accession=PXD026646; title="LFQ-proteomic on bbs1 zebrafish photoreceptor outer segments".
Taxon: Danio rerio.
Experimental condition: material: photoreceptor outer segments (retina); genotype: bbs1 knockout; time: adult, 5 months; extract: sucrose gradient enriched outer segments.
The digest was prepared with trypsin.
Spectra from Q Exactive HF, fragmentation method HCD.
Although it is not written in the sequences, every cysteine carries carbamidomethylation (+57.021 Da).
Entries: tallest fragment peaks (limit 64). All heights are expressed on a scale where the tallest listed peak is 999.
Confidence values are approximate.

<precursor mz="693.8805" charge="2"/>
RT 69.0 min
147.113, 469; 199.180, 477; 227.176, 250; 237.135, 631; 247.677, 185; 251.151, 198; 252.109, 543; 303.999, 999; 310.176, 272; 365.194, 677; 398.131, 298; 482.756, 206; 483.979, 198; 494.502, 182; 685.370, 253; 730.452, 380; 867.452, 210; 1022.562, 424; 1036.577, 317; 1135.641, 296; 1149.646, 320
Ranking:
1) NHLIQFNPLYK | 99%
Modified residues: none | Elemental formula: C66H99N17O16 | Precursor error: +0.6 ppm | Intensity explained: 55% | Bond coverage: 6 of 10 | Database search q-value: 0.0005
What each peak is: 365.194 b3, 252.109 b2, 199.180 internal LI-CO, 147.113 y1, 1022.562 y8, 1135.641 y9, 310.176 y2, 685.370 precursor-NH3(2+), 227.176 internal LI, 867.452 b7, 482.756 b8(2+), 251.151 internal HL